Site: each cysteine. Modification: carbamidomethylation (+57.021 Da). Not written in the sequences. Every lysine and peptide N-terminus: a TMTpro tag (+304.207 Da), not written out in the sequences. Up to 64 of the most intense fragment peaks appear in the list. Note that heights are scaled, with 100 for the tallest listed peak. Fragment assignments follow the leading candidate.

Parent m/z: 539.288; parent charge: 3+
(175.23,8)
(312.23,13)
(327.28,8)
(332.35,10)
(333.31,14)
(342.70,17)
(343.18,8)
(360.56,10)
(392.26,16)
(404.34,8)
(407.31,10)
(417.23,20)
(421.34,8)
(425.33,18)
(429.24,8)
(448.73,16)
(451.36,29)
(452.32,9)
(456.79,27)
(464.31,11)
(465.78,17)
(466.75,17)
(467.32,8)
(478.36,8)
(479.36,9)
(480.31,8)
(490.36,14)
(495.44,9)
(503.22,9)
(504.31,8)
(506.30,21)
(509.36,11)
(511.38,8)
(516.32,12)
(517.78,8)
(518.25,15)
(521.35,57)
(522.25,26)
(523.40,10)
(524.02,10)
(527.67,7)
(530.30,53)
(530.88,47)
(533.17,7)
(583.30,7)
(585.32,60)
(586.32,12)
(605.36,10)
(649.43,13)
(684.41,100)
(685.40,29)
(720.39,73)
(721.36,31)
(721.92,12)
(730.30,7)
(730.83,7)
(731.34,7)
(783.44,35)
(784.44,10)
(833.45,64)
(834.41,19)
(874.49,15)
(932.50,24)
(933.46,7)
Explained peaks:
175.23,y1 +R
312.23,y2 +H
425.33,y3 +L
585.32,y4 +C
684.41,y5 +V
342.70,y5^2
783.44,y6 +V
392.26,y6^2
448.73,y7^2 +L
506.30,y8^2 +D
490.36,b2 +GQ
605.36,b3 +D
720.39,b4 +D
833.45,b5 +L
417.23,b5^2
932.50,b6 +V
516.32,b7^2 +V
407.31,y3-18
586.32,y4 13C
685.40,y5 13C
784.44,y6 13C
834.41,b5 13C
933.46,b6 13C
Call: GQDDLVVCLHR
Chance of being right: 99%
Mods: only the fixed ones
Elemental formula: C62[13C]7H115N19[15N]2O21S
Theoretical neutral mass: 1614.8473 Da
Cleavages seen: 9 of 10
Protein: Unconventional myosin-Ig (MYO1G, B0I1T2)
Organism: Homo sapiens

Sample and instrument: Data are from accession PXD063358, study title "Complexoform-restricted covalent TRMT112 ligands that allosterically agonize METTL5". The sample comes from Homo sapiens. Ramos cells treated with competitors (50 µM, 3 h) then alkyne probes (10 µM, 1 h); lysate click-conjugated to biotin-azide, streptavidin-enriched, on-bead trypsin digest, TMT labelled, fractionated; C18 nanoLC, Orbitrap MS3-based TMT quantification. The sample: strain: Ramos; material: cells; extract: streptavidin enrichment of probe-labelled proteins (protein-directed ABPP); method: TMT multiplex, MS3, Orbitrap; multiplexed conditions: DMSO or competitors FWG-1A, FWG-1B, FWG-2A, FWG-2B (50 µM, 3 h) followed by alkyne probes FWG-3A, FWG-3B, FWG-4A, FWG-4B (10 µM, 1 h); fraction: 05. The sample was digested using trypsin. Spectra were acquired by CID fragmentation. Low-resolution MS/MS; allow 0.5 m/z on fragment masses.